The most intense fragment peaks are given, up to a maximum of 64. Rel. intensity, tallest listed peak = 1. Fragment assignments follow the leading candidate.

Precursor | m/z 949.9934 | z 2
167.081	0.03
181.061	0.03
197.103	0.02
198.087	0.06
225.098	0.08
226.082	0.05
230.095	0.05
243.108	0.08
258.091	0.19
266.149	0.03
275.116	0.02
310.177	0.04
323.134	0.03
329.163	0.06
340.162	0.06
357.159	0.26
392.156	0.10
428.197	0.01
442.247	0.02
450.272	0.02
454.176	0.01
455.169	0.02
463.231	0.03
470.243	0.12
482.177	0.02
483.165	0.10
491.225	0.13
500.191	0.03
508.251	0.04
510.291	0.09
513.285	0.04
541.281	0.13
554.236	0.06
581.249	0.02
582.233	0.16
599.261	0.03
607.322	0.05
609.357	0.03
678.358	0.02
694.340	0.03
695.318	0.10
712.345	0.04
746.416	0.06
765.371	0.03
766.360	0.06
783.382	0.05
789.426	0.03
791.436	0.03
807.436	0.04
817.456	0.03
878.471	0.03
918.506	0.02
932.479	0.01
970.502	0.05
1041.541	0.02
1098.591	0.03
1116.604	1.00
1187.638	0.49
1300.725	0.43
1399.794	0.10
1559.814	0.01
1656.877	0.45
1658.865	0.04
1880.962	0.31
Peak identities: 310.177 -> y2 +YK, 510.291 -> y4 +SL, 609.357 -> y5 +V, 746.416 -> y6 +H, 817.456 -> y7 +A, 918.506 -> y8 +T, 1116.604 -> y10 +PT, 1187.638 -> y11 +A, 1300.725 -> y12 +L, 1399.794 -> y13 +V, 1559.814 -> y14 +C[+57.0215], 1656.877 -> y15 +P, 243.108 -> b2 +QN, 340.162 -> b3 +P, 500.191 -> b4 +C[+57.0215], 599.261 -> b5 +V, 712.345 -> b6 +L, 783.382 -> b7 +A, 1098.591 -> y10-H2O, 225.098 -> b2-H2O, 226.082 -> b2-NH3, 323.134 -> b3-NH3, 482.177 -> b4-H2O, 483.165 -> b4-NH3, 581.249 -> b5-H2O, 582.233 -> b5-NH3, 694.340 -> b6-H2O, 695.318 -> b6-NH3, 765.371 -> b7-H2O, 766.360 -> b7-NH3, 230.095 -> PC[+57.0215]-CO internal, 258.091 -> PC[+57.0215] internal, 357.159 -> PC[+57.0215]V internal, 470.243 -> PC[+57.0215]VL internal, 508.251 -> PTTAH internal, 541.281 -> PC[+57.0215]VLA internal, 607.322 -> PTTAHV internal
Peptide candidates:
1) QNPC[+57.0215]VLAPTTAHVSLYK (99%)
Modified residues: carbamidomethylation on C4
Calculated monoisotopic mass: 1897.9720 Da
Precursor mass error: +0.1 ppm
Intensity explained: 78%
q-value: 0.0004
Residues whose order the peaks leave open: Q1-N2, P8-T9, S14-L15, Y16-K17

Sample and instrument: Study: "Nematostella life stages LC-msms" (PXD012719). The analysed material came from Nematostella vectensis. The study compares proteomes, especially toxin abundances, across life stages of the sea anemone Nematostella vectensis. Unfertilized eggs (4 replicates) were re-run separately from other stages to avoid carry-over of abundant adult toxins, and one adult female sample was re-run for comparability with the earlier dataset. Protease: trypsin. Recorded on Q Exactive. Multiply charged fragments may be listed at their singly charged m/z, since the data were charge-deconvoluted.